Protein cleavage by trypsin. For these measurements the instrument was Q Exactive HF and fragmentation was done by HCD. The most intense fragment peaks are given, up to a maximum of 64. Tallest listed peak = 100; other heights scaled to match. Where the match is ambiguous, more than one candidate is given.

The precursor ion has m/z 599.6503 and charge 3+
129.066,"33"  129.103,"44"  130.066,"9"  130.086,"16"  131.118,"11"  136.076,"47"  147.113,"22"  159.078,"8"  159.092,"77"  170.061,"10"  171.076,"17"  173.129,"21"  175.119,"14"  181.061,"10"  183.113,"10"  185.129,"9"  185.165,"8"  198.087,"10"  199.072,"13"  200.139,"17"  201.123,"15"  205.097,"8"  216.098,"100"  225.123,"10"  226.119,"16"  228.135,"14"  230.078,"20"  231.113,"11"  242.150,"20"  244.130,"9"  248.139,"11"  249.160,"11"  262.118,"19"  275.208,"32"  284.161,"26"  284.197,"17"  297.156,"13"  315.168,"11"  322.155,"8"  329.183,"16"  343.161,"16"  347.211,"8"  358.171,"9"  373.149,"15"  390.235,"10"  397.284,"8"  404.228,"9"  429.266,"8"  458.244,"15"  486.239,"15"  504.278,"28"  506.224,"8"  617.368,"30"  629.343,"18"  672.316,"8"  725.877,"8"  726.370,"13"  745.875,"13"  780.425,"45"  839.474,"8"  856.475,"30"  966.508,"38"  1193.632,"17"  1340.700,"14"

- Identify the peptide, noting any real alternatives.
  TNIQFGGLWYLNDKK (0.99)

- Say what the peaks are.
  b2 216.098, immonium W 159.092, immonium Y 136.076, y6 780.425, y1-18 129.103, y7 966.508, y2 275.208, y5 617.368, y4 504.278, y1 147.113, int ND 230.078, int IQ 242.150, int FGG 262.118, int NI-28 200.139, y10 1193.632, b3 329.183, y1-17 130.086, int LND 343.161, y11 1340.700, int NI 228.135, b2-17 199.072, y12-17^2 726.370, y3 390.235, b2-18 198.087, y4-17^2 244.130, int NDK 358.171, y12-18^2 725.877, int YLND 506.224, int FG 205.097

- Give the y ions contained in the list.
  y1, y2, y3, y4, y5, y6, y7, y10 and y11.

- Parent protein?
  Eukaryotic porin protein (BN1205_049600, B9Q0Q9), residues 221 to 235.